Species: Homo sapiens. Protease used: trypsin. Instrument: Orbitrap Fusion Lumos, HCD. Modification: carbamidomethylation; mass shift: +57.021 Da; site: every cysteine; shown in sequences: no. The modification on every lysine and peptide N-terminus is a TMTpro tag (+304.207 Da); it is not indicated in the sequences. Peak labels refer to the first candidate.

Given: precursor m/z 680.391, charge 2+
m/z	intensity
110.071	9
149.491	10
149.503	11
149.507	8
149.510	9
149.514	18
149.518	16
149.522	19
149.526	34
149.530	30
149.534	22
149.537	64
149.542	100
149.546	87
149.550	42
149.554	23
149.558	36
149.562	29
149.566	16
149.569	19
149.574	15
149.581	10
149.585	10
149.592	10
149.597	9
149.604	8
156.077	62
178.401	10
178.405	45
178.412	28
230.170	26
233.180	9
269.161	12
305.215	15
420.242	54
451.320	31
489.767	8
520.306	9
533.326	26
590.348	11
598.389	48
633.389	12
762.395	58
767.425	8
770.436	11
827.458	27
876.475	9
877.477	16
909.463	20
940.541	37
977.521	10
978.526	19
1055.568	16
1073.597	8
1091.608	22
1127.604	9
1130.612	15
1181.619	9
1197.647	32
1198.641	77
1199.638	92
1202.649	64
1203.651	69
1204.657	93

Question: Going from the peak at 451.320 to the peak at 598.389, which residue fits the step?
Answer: Observed 147.069, residue mass 147.068, matched to phenylalanine (F).

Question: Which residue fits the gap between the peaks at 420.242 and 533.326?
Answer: They sit 113.084 apart, and that matches leucine or isoleucine (L/I) (residue mass 113.084).

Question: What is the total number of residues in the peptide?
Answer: Length: 7 residues.

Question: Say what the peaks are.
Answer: 451.320 [y(1)]; 598.389 [y(2)]; 770.436 [y(4)]; 827.458 [y(5)]; 940.541 [y(6)]; 420.242 [b(1)]; 533.326 [b(2)]; 590.348 [b(3)]; 762.395 [b(5)]; 909.463 [b(6)]; 305.215 [tag ion]

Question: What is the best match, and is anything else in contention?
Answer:
  DLGGDFK - 0.98